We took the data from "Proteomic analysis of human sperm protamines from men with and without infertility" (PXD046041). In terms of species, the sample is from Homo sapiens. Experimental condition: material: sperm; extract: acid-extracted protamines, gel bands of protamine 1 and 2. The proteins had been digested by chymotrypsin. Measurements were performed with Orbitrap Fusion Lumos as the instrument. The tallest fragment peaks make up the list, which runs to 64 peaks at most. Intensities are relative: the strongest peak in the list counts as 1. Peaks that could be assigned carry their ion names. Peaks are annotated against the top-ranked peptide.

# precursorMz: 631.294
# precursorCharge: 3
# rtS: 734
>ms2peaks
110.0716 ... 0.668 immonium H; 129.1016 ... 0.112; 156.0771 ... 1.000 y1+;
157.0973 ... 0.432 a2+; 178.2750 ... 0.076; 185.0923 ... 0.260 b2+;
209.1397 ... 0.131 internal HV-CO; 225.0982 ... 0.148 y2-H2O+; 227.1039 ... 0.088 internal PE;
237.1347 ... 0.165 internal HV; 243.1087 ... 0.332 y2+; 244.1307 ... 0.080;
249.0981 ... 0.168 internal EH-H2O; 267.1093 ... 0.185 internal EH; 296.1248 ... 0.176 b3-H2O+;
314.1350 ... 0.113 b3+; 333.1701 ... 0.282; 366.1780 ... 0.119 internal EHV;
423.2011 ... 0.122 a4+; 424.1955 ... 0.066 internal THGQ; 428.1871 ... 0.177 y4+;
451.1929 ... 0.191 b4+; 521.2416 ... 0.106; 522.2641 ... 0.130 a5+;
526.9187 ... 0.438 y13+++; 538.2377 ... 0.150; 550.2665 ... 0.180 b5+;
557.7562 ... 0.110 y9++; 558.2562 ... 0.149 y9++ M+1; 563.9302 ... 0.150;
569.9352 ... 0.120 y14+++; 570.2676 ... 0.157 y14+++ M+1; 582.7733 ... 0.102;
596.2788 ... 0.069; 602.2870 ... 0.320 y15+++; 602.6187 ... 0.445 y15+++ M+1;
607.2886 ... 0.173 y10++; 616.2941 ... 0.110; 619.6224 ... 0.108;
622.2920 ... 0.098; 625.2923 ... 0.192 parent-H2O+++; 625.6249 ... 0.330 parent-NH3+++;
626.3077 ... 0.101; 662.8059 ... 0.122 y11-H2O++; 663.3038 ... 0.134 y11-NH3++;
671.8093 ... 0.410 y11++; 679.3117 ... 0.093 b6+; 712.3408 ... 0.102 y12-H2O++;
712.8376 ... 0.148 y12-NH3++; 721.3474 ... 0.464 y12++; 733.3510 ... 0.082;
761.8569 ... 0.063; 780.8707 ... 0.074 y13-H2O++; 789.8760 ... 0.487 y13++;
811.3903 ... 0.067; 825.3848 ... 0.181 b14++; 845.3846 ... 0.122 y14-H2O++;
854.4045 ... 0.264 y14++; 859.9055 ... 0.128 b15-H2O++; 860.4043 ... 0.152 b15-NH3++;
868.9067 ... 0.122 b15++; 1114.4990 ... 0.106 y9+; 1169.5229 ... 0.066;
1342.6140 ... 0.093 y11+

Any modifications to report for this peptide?
No, none.

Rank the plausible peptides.
SPEHVEVYERTHGQSH - 99%